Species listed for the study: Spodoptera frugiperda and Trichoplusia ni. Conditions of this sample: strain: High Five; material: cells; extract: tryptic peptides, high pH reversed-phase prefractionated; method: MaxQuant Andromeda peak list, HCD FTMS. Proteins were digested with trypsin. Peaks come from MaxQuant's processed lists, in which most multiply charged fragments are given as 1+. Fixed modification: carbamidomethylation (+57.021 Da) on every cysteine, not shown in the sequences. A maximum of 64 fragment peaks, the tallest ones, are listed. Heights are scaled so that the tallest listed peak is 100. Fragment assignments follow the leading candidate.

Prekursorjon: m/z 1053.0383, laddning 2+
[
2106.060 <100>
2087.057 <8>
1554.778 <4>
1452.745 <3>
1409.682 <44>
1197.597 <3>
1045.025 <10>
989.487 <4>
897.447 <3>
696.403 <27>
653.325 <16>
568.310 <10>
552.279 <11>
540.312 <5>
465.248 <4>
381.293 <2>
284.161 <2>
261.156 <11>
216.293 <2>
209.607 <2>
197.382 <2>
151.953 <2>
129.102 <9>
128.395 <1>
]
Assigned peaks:
| m/z | ion |
|---|---|
| 261.156 | y2 +NK |
| 465.248 | y4 +GF |
| 552.279 | y5 +S |
| 653.325 | y6 +T |
| 897.447 | y8 +MI |
| 1197.597 | y11 +NVS |
| 1409.682 | y13 +PD |
| 568.310 | b6 |
| 696.403 | b7 +K |
| 1452.745 | b14 |
| 129.102 | y1-H2O |
| 540.312 | a6 |
Top hit: KGEGPVKPDNVSMITSGFNK 90%
Modifications: none | Formula: C91H149N25O30S | Share of listed intensity explained: 51% | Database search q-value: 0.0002 | Protein: Activator of 90 kDa heat shock protein ATPase homolog 1 (LOC113505311, A0A7E5WT38) | Location: 170-189 | Precursor neutral mass: 2104.062 Da